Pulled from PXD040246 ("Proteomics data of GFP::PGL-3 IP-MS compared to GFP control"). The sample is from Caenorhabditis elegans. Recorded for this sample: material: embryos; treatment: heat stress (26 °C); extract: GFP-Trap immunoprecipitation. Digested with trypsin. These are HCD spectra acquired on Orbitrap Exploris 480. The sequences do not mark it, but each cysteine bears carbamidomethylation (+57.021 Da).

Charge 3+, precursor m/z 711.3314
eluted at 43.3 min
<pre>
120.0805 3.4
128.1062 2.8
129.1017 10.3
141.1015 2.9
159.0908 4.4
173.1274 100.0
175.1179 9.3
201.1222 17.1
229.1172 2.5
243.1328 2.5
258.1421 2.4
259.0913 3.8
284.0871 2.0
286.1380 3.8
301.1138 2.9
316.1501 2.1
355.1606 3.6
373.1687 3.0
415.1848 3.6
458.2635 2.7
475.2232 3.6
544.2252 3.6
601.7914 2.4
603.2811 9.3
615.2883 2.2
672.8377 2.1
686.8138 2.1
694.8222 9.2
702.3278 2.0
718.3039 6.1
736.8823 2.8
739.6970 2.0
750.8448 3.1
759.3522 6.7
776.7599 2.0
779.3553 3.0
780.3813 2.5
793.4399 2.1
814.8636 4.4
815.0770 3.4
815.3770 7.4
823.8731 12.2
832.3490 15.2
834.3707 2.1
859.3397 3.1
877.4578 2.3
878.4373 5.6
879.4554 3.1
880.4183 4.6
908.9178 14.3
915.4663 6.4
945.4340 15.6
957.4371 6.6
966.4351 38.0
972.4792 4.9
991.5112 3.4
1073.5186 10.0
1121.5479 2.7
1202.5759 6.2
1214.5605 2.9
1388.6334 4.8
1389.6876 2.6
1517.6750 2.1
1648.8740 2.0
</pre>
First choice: SIDGLEEWEKLNDQNADR (0.99)
Mods: none
Precursor mass error: -4.4 ppm
Identified fragments: a2 at 173.1274, y16(2+) at 966.4351, b2 at 201.1222, y8 at 945.4340, y7 at 832.3490, y15(2+) at 908.9178, y13(2+) at 823.8731, y9 at 1073.5186, y1 at 175.1179, y5 at 603.2811, y11(2+) at 694.8222, y12(2+) at 759.3522, y16-18(2+) at 957.4371, y10 at 1202.5759, y6 at 718.3039, y11 at 1388.6334, y14(2+) at 880.4183, y13-18(2+) at 814.8636, imm W at 159.0908, int IDG at 286.1380, int EE at 259.0913, y4 at 475.2232, b4-18 at 355.1606, y12-17(2+) at 750.8448, b4 at 373.1687, int NAD at 301.1138, int LE at 243.1328, int ID at 229.1172, int EK at 258.1421, y10(2+) at 601.7914, b6 at 615.2883, y12 at 1517.6750, b3 at 316.1501